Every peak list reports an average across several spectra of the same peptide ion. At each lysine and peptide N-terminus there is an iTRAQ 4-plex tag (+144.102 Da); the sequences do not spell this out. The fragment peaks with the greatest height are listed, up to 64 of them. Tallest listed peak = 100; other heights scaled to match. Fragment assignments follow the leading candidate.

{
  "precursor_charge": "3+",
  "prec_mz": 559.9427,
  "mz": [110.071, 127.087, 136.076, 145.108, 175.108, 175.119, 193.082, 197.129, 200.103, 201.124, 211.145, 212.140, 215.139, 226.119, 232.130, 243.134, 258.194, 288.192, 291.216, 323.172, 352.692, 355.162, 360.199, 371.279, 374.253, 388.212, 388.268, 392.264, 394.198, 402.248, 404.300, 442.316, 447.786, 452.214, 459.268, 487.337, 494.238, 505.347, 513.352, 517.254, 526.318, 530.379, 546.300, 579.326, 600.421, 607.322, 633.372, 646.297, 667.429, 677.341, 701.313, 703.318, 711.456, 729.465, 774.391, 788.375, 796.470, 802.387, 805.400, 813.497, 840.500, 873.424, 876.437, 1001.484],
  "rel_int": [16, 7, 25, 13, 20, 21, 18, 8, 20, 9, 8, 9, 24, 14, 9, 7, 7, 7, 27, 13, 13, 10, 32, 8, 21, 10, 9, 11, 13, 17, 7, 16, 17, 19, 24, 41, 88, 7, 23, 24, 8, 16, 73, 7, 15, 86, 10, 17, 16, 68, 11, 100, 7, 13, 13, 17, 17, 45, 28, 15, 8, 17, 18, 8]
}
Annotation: 175.12 (y1 +R) | 360.20 (y3 +GQ) | 459.27 (y4 +V) | 546.30 (y5 +S) | 677.34 (y6 +M) | 805.40 (y7 +Q) | 876.44 (y8 +A) | 388.21 (b2 +GW) | 517.25 (b3 +E) | 646.30 (b4 +E) | 703.32 (b5 +G) | 802.39 (b6 +V) | 873.42 (b7 +A) | 1001.48 (b8 +Q) | 788.38 (y7-17) | 394.20 (y7-18^2+) | 774.39 (a6) | 145.11 (cleaved tag)
Possible peptides: {"GWEEGVAQMSVGQR": "99%"}
Calculated monoisotopic mass: 1676.8062 Da
Matched intensity: 41%
Residues the ladder does not order: G1-W2, G12-Q13

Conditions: The sample analysed here came from Plasmodium falciparum. Acquired with HCD fragmentation.